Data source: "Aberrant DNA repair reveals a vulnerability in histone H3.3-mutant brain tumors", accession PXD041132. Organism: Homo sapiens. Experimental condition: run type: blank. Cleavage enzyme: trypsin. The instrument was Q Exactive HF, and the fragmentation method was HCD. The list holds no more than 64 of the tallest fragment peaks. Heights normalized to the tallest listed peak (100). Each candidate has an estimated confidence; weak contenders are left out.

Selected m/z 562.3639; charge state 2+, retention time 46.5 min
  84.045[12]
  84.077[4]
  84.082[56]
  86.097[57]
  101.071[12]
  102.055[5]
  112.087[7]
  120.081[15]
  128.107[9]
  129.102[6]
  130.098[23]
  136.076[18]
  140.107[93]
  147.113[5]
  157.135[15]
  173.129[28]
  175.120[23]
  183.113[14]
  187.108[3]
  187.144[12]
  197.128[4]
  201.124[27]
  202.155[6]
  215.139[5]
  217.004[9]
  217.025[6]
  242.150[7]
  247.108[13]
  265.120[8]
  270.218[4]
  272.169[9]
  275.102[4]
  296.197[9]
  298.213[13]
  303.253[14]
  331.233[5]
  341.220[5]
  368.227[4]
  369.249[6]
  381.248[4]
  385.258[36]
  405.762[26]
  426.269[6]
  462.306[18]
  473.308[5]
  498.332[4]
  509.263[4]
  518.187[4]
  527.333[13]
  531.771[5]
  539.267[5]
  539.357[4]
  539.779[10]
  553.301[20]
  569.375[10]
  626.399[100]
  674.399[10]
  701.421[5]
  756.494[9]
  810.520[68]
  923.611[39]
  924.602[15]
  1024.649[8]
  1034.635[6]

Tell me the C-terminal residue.
Arginine [R].

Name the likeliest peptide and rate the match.
VTLK(prop)GK(prop)PIR
Match probability: 90%

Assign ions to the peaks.
86.097 L/I immonium; 112.087 R-NH3 immonium; 173.129 a(2); 175.120 y(1); 183.113 b(2)-H2O; 187.144 int. TL-CO; 197.128 int. TL-H2O; 201.124 b(2); 215.139 int. TL; 242.150 int. K(prop)G; 270.218 int. LK(prop)-CO; 296.197 b(3)-H2O; 298.213 int. LK(prop); 368.227 y(3)-NH3; 385.258 y(3); 405.762 y(6)++; 426.269 int. K(prop)GK(prop); 462.306 y(7)++; 498.332 b(4); 539.357 int. LK(prop)GK(prop); 569.375 y(4); 626.399 y(5); 810.520 y(6); 923.611 y(7); 1024.649 y(8)

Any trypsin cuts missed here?
It has none.